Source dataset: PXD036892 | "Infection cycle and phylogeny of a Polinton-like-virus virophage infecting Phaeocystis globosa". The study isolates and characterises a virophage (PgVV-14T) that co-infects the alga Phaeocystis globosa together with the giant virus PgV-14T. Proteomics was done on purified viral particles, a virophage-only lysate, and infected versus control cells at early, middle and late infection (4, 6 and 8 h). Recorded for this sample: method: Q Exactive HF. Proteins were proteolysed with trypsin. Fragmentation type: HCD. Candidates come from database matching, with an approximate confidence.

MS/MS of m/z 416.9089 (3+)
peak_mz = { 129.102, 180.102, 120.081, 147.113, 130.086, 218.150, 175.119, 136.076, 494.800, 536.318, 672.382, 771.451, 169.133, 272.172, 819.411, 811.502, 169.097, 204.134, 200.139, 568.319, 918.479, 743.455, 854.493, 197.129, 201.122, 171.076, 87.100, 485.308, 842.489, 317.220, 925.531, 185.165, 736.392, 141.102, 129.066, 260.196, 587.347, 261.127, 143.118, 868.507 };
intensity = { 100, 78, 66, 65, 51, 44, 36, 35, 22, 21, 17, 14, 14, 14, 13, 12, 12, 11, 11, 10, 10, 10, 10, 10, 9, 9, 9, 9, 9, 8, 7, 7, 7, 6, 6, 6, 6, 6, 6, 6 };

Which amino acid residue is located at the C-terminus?
That is lysine (K).

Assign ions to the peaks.
y_1+ (147.113), y_2+ (218.150), y_3+ (317.220), y_5+ (485.308), y_9++ (494.800), y_10++ (568.319), b_2+ (261.127), y_1-H2O+ (129.102), y_1-NH3+ (130.086), y_2-H2O+ (200.139), y_2-NH3+ (201.122), y_10-CH4SO++ (536.318), b_2-CH4SO+ (197.129), b_8-CH4SO+ (868.507), imm. F (120.081)

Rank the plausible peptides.
LM[Oxidation]SFRLPAVAK
ID confidence: 99%
Not ruled out: none

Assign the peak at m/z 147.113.
For m/z 147.113, the assignment is y_1+: the last residue (K), charge 1+.

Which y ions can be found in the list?
y1, y2, y3, y5, y9 and y10.

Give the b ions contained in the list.
b2.